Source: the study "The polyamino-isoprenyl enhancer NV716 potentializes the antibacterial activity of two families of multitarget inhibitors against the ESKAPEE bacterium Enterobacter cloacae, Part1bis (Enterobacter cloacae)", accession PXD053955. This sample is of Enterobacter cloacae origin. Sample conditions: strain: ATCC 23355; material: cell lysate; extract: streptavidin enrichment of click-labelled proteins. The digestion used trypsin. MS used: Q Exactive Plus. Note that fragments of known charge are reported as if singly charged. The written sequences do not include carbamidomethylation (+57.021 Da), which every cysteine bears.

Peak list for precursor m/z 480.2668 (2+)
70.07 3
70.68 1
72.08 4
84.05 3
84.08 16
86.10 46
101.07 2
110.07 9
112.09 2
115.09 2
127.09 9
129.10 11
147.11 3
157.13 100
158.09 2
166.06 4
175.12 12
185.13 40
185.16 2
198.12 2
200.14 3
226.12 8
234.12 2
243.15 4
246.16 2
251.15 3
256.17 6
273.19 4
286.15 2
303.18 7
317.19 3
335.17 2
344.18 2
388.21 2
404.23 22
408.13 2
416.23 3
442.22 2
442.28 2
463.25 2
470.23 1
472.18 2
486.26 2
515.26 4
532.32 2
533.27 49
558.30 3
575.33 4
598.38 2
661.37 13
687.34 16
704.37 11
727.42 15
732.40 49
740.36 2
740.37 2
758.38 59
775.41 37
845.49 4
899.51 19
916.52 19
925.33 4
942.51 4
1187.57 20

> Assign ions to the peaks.
m/z 84.05: immonium E-H2O
m/z 86.10: immonium L/I
m/z 112.09: immonium R-NH3
m/z 157.13: a2
m/z 158.09: y1-NH3
m/z 175.12: y1
m/z 185.13: b2
m/z 243.15: int(AK(carb))
m/z 246.16: y2
m/z 256.17: b3
m/z 286.15: y3-NH3
m/z 303.18: y3
m/z 344.18: y6-NH3^2+
m/z 388.21: y7^2+
m/z 404.23: y4
m/z 515.26: y5-H2O
m/z 533.27: y5
m/z 687.34: y6-NH3
m/z 704.37: y6
m/z 758.38: y7-NH3
m/z 775.41: y7

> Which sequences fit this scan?
AIAK(carb)ETGAR (fairly high)

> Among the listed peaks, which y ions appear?
y1, y2, y3, y4, y5, y6 and y7.

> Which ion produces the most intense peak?
The signal at m/z 157.13 is annotated a2: the first 2 residues (AI), charge 1+, minus CO.

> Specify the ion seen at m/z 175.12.
For m/z 175.12, the assignment is y1: the last residue (R), charge 1+.